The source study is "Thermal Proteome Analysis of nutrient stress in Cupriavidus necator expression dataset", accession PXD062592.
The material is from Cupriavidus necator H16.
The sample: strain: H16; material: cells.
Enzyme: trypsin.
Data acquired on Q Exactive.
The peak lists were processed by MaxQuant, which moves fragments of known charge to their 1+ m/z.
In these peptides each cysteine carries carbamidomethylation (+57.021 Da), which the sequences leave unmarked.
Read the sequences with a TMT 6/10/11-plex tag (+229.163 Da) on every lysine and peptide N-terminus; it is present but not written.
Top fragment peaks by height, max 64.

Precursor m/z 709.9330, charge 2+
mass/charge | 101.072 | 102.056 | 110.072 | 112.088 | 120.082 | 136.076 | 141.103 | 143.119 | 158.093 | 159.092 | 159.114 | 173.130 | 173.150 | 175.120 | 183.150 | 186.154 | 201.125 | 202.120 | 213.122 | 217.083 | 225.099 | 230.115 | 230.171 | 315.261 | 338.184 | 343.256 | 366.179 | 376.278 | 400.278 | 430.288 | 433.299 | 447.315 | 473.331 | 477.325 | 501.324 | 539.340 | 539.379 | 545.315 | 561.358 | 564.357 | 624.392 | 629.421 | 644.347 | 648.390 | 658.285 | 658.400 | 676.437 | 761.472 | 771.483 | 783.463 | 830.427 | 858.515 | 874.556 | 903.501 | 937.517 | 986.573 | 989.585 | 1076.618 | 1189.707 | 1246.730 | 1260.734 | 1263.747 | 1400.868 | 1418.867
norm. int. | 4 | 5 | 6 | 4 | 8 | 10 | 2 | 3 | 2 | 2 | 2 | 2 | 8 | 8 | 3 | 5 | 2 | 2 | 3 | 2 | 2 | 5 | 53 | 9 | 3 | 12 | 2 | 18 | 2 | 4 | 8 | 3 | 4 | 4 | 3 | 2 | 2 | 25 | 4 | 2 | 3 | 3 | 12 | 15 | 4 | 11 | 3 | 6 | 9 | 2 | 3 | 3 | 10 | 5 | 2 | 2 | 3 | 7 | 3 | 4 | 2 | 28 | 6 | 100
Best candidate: LSDLISQGK (confidence 0.99)
PTMs: only the fixed ones
Mass error: -2.2 ppm
Explained intensity: 61%
Bond coverage: 8 of 8
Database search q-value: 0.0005
Source protein: Phosphoglycerate kinase (pgk, Q0KE56)
Position in protein: 7-15
Protein's organism: Cupriavidus necator
Neutral mass: 1417.851 Da
Identified fragments:
101.072,immonium Q
230.171,intact tag
315.261,a1
343.256,b1
376.278,y1
430.288,b2
433.299,y2
545.315,b3
561.358,y3
648.390,y4
658.400,b4
761.472,y5
771.483,b5
858.515,b6
874.556,y6
986.573,b7
989.585,y7
1076.618,y8
1418.867,prec